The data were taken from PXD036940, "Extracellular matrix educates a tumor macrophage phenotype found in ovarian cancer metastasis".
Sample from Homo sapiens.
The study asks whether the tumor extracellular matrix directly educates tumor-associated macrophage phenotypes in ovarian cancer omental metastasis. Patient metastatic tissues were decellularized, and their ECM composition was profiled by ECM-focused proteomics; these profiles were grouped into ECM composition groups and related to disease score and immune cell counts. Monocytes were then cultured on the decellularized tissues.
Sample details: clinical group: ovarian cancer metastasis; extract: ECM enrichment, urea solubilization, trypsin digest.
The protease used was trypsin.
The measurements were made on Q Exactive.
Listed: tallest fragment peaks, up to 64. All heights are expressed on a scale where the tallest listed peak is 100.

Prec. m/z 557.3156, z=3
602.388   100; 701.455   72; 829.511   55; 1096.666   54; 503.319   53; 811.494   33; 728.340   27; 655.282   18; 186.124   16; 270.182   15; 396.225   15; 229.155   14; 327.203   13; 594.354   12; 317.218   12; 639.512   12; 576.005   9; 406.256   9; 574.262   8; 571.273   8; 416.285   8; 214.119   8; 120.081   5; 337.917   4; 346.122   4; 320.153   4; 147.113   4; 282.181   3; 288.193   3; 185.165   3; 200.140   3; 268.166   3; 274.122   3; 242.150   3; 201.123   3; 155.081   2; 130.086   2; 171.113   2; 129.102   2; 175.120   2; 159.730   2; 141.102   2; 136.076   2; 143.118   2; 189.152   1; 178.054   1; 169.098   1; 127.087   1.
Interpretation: NVLC[Carbamidomethyl]SPGIQVVSVGIK
Conf.: 99%
Could also be: none close
Share of listed intensity explained: 77%
Backbone bonds with an ion: 11 of 15
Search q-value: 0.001
Protein: Collagen alpha-1(VI) chain (COL6A1, P12109)
Protein positions: 742-757
Precursor neutral mass: 1668.925 Da
Cleavage: one end was not made by the enzyme
Residues the ladder does not order: N1-V2, C4-S5, P6-G7, G14-I15
Fragment ions:
int(PG-28): 127.087
y1-18: 129.102
y1-17: 130.086
int(GI-28): 143.118
y1: 147.113
int(PG): 155.081
int(GI): 171.113
a2: 186.124
b2: 214.119
int(IQ): 242.150
int(PGI): 268.166
int(VGI): 270.182
int(LC[Carbamidomethyl]): 274.122
y3: 317.218
b3: 327.203
int(PGIQ): 396.225
y8-18^2+: 406.256
y4: 416.285
y5: 503.319
b5: 574.262
y6: 602.388
y7: 701.455
b7: 728.340
y8: 829.511
y11: 1096.666